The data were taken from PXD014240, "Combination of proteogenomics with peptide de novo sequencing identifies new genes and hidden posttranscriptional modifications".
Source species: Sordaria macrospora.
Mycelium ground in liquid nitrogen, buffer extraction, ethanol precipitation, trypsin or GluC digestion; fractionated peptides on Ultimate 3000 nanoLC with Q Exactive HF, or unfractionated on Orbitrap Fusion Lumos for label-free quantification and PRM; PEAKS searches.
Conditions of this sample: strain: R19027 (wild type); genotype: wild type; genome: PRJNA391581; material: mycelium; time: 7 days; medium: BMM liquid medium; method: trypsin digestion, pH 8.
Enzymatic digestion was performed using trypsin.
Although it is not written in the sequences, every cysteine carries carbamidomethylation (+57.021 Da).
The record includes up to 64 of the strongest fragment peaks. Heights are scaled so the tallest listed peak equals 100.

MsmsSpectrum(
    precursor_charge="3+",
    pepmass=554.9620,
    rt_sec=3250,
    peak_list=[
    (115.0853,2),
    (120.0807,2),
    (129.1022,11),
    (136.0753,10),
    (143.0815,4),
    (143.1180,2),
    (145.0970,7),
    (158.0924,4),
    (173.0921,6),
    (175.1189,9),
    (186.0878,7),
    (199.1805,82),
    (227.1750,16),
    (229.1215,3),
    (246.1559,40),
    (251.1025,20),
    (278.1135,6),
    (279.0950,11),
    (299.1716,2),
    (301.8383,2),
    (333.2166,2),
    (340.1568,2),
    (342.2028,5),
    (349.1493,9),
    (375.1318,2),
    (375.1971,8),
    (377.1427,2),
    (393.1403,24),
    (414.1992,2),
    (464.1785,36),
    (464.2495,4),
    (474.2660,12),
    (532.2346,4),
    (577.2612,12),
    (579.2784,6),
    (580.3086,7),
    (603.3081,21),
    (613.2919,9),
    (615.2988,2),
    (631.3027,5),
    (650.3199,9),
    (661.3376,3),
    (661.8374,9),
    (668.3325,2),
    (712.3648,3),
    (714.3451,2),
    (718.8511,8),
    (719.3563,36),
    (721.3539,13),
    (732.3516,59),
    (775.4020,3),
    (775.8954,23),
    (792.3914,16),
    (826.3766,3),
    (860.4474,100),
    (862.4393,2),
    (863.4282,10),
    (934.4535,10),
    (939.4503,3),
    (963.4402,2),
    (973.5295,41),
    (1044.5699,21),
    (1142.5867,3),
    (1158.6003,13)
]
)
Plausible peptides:
  LLDYNAIKEEVEAR: high, 99%
Formula: C73H119N19O25
Calculated mass: 1661.8625 Da
From protein: FAD-dependent oxidoreductase 2 FAD-binding domain-containing protein (SMACR_03624, A0A8S8ZZ36)
Residues the ladder does not order: none
Assignments: 136.0753 [Imm-Y], 158.0924 [y1-NH3], 175.1189 [y1], 186.0878 [internal NA], 199.1805 [a2], 227.1750 [b2], 229.1215 [y4-NH3++], 246.1559 [y2], 251.1025 [internal DY-CO], 278.1135 [internal YN], 279.0950 [internal DY], 299.1716 [internal NAI], 342.2028 [b3], 349.1493 [internal YNA], 375.1971 [y3], 393.1403 [internal DYN], 464.1785 [internal DYNA], 474.2660 [y4], 603.3081 [y5], 661.3376 [y11++], 714.3451 [y6-H2O], 718.8511 [y12++], 732.3516 [y6], 775.4020 [y13++], 860.4474 [y7], 973.5295 [y8], 1044.5699 [y9], 1158.6003 [y10]